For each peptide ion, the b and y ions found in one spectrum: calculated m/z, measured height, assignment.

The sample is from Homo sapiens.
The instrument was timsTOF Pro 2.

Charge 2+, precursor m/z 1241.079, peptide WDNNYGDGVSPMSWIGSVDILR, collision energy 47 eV
288.203 35 y2
401.287 54 y3
416.156 34 b3
516.314 100 y4
615.382 31 y5
693.263 63 b5
702.414 37 y6
750.284 43 b6
759.436 72 y7
865.311 63 b7
872.520 43 y8
1021.401 34 b9
1058.599 16 y9
1108.433 57 b10
1145.631 41 y10
1336.526 76 b12
1373.725 76 y12
1460.757 16 y13

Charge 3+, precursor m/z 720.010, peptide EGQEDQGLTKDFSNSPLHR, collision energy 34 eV
312.178 76 y2
425.262 40 y3
479.249 37 y8^2
522.315 25 y4
559.199 44 b5
600.810 48 y10^2
609.347 30 y5
651.333 24 y11^2
674.804 61 b12^2
687.258 39 b6
707.875 11 y12^2
723.390 14 y6
736.386 46 y13^2
800.416 21 y14^2
810.422 30 y7
857.364 22 b8
857.929 100 y15^2
922.450 16 y16^2
957.490 22 y8
986.480 12 y17^2
992.456 25 b18^2
1014.990 44 y18^2
1072.517 33 y9
1200.612 28 y10
1301.660 38 y11
1549.677 10 b14

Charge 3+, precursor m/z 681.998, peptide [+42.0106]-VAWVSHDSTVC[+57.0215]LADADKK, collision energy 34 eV
275.208 26 y2
380.714 68 y7^2
390.235 55 y3
460.729 67 y8^2
461.272 49 y4
510.263 38 y9^2
576.299 50 y5
647.336 85 y6
661.816 38 y12^2
730.346 55 y13^2
760.420 83 y7
773.862 30 y14^2
823.396 52 y15^2
916.436 77 y16^2
920.451 100 y8
951.954 31 y17^2
1322.626 54 y12

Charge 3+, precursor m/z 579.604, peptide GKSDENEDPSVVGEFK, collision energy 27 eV
294.181 73 y2
316.138 100 b6^2
339.695 40 y6^2
380.659 57 b7^2
388.183 49 b4
423.224 66 y3
431.737 75 y8^2
438.173 54 b8^2
480.245 89 y4
486.699 37 b9^2
517.225 13 b5
579.314 24 y5
631.268 33 b6
678.382 13 y6
760.311 51 b7
765.414 52 y7
862.467 48 y8
875.338 54 b8
977.494 25 y9
1059.422 48 b10
1158.491 13 b11

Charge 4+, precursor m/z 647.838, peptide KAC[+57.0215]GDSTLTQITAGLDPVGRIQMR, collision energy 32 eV
360.170 47 b3
467.719 60 b9^2
478.777 54 y8^2
531.748 53 b10^2
536.290 100 y9^2
592.832 45 y10^2
621.343 69 y11^2
638.814 29 b12^2
656.861 32 y12^2
707.385 48 y13^2
720.298 49 b7
760.425 29 y6
763.927 54 y14^2
827.956 25 y15^2
833.382 11 b8
878.480 36 y16^2
934.430 55 b9
1062.488 14 b10
1175.573 25 b11
1276.620 26 b12

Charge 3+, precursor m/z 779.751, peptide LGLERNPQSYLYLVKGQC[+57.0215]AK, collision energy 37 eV
346.181 87 y6^2
378.181 15 y3
395.716 87 y7^2
452.258 100 y8^2
454.751 68 b8^2
498.267 76 b9^2
533.789 35 y9^2
563.261 71 y5
579.799 31 b10^2
636.341 87 b11^2
671.863 92 y11^2
683.383 36 b6
691.356 29 y6
715.379 36 y12^2
717.872 13 b12^2
774.414 33 b13^2
779.408 56 y13^2
780.436 44 b7
790.424 65 y7
903.508 29 y8
995.527 17 b9
1066.571 48 y9
1158.590 12 b10
1179.655 39 y10
1271.674 13 b11
1434.738 48 b12

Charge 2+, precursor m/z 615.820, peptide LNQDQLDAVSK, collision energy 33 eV
228.134 88 b2
234.145 38 y2
333.213 86 y3
356.193 25 b3
404.250 64 y4
471.220 36 b4
519.277 89 y5
599.278 40 b5
632.361 54 y6
760.420 60 y7
827.389 88 b7
875.447 100 y8
898.427 49 b8
1003.505 33 y9
1117.548 51 y10

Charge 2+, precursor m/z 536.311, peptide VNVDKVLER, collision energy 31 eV
214.119 56 b2
313.187 62 b3
417.246 56 y3
516.314 81 y4
556.309 62 b5
644.409 87 y5
655.377 14 b6
759.436 100 y6
858.504 31 y7
972.547 18 y8

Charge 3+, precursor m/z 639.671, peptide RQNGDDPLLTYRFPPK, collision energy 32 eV
488.287 12 y4
511.295 59 y8^2
616.364 56 y10^2
644.388 24 y5
673.877 100 y11^2
759.901 54 y13^2
807.451 11 y6
908.499 44 y7
1021.583 55 y8
1134.667 10 y9

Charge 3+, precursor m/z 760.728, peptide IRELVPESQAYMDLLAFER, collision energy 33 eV
354.724 5 b6^2
419.245 17 b7^2
451.230 46 y3
462.761 11 b8^2
512.319 28 b4
522.267 42 y4
526.790 20 b9^2
562.309 30 b10^2
579.287 19 y9^2
611.388 100 b5
635.351 23 y5
643.841 10 b11^2
709.361 22 b12^2
748.435 19 y6
766.874 10 b13^2
823.416 15 b14^2
835.398 12 y14^2
837.483 9 b7
863.462 10 y7
924.515 9 b8
994.503 21 y8
1052.573 11 b9
1123.611 23 b10
1157.566 19 y9
1228.603 16 y10
1286.674 12 b11
1356.662 10 y11

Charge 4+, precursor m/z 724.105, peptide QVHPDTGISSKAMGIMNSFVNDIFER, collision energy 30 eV
304.162 27 y2
365.193 72 b3
446.730 49 y7^2
451.230 87 y3
520.264 16 y8^2
563.780 34 y9^2
564.314 54 y4
611.315 36 b12^2
620.801 10 y10^2
676.835 49 b13^2
679.341 20 y5
686.322 48 y11^2
705.346 35 b14^2
735.342 20 b7
761.888 51 b15^2
793.384 100 y6
827.408 18 b16^2
848.426 50 b8
884.429 8 b17^2
892.452 66 y7
927.945 18 b18^2
935.458 44 b9
979.977 49 y17^2
1001.480 36 b19^2
1023.493 11 y18^2
1039.521 36 y8
1108.546 33 y20^2
1126.553 17 y9
1165.549 21 b22^2
1240.596 8 y10

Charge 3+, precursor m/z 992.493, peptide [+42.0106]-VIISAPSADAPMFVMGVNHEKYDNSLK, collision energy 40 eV
461.272 19 y4
576.299 39 y5
739.362 16 y6
817.404 19 y14^2
1004.985 17 y17^2
1040.503 18 y18^2
1098.017 25 y19^2
1133.559 19 y9
1177.051 36 y21^2
1225.578 100 y22^2
1261.096 44 y23^2
1304.612 44 y24^2
1361.154 18 y25^2
1403.691 9 y12
1534.732 21 y13

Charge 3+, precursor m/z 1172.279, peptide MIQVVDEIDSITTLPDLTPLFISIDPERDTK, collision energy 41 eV
245.132 26 b2
248.160 31 y2
373.190 23 b3
373.196 27 y6^2
472.259 43 b4
530.767 54 y9^2
571.327 47 b5
587.309 25 y10^2
686.354 45 b6
745.384 10 y6
765.912 30 y13^2
815.397 44 b7
816.436 27 y14^2
860.411 22 y7
928.481 23 b8
930.491 42 y16^2
973.495 10 y8
979.017 12 y17^2
1035.560 100 y18^2
1043.508 10 b9
1086.083 74 y19^2
1130.540 10 b10
1136.607 44 y20^2
1173.611 65 y10
1193.149 29 y21^2
1236.665 94 y22^2
1243.624 29 b11
1294.179 10 y23^2
1344.672 20 b12
1350.721 26 y24^2
1445.719 11 b13
1472.755 47 y26^2
1522.290 22 y27^2
1530.816 11 y13
1571.824 25 y28^2
1635.853 10 y29^2

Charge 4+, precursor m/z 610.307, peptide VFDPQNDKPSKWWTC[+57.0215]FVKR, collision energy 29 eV
247.144 26 b2
355.194 10 y5^2
362.171 100 b3
405.718 82 y6^2
498.758 21 y7^2
549.351 50 y4
591.797 36 y8^2
628.817 15 b11^2
709.381 40 y5
747.887 30 y11^2
810.429 10 y6
869.448 12 y13^2
926.470 68 y14^2
990.499 24 y15^2
996.508 60 y7
1310.683 29 y9